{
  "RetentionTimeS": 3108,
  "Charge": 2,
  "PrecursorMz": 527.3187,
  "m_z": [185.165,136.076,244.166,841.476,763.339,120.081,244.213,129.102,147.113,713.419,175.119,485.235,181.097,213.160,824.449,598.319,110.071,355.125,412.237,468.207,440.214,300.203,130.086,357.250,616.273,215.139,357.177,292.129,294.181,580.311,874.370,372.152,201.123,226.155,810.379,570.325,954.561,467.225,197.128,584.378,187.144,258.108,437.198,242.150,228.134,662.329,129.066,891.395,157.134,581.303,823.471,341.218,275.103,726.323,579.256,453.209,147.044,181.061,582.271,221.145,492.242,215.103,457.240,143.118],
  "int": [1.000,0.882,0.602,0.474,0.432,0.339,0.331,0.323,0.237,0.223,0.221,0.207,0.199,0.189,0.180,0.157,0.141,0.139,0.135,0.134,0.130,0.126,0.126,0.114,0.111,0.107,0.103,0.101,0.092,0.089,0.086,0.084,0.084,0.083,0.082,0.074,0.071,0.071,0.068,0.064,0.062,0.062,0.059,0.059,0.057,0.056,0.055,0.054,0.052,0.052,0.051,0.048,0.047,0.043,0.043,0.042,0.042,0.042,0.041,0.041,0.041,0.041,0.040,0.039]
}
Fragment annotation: 129.102 is y1-18, 130.086 is y1-17, 147.113 is y1, 185.165 is a2, 213.160 is b2, 226.155 is y2-18, 244.166 is y2, 341.218 is b3, 357.177 is int ENL, 357.250 is y3, 372.152 is int QEN, 412.237 is y7-18^2+, 485.235 is int IQEN, 584.378 is y5, 713.419 is y6, 823.471 is y7-18, 824.449 is y7-17, 841.476 is y7, 954.561 is y8
Hits:
- VIQENLLPK - near certain
Modified residues: none | Theoretical neutral mass: 1052.6230 Da | Bond coverage: 7 of 8 | Source protein: 14-3-3 protein 1 (EHI_025360, P42648) | Position in protein: 103-111 | Species: Entamoeba histolytica | Precursor neutral mass: 1052.623 Da | Order not fixed by the main ion series: N5-L6

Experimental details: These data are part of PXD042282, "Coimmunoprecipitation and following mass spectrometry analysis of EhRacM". Sample: Entamoeba histolytica HM-1:IMSS. The sample: strain: HM-1:IMSS; material: trophozoites; genotype: HA-EhRacM overexpression; treatment: DSP crosslinking; medium: BIS medium; extract: anti-HA co-immunoprecipitation eluate. The protein sample was treated with trypsin for digestion. Instrument of acquisition: Orbitrap Fusion Lumos.